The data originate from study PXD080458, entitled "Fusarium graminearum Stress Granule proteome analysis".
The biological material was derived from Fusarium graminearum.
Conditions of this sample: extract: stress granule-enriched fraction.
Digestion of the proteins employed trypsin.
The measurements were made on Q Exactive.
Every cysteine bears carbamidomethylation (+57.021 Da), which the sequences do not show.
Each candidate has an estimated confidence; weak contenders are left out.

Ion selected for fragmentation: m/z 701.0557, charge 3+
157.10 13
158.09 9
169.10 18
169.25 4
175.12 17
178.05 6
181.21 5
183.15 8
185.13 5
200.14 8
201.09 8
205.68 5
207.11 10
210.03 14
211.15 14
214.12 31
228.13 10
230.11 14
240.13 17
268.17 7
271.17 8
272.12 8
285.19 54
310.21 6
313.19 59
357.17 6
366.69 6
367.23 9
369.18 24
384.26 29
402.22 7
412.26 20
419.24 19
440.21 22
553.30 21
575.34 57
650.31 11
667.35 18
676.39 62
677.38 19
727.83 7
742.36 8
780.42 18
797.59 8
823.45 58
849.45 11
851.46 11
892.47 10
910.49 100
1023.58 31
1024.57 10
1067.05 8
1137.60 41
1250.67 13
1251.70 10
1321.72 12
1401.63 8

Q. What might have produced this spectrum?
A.
- GVGVVPAAEALNLSFTGVMLR (confident)

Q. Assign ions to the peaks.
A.
175.12 y1+
419.24 y3+
575.34 y5+
676.39 y6+
823.45 y7+
910.49 y8+
1023.58 y9+
1137.60 y10+
1250.67 y11+
1321.72 y12+
157.10 b2+
214.12 b3+
313.19 b4+
412.26 b5+
780.42 b9+
851.46 b10+
158.09 y1-NH3+
271.17 y2-NH3+
402.22 y3-NH3+
892.47 y8-H2O+
285.19 a4+
384.26 a5+
169.10 int PA
185.13 int AL
200.14 int LN-CO
201.09 int AE
228.13 int LN
240.13 int PAA
268.17 int VPA
272.12 int AAE
367.23 int VVPA
369.18 int PAAE
440.21 int PAAEA
553.30 int PAAEAL

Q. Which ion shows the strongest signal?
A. The signal at m/z 910.49 is annotated y8+: the last 8 residues (SFTGVMLR), charge 1+.

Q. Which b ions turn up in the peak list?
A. b2, b3, b4, b5, b9 and b10.

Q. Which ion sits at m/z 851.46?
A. It is b10+ at m/z 851.46: the first 10 residues (GVGVVPAAEA), charge 1+.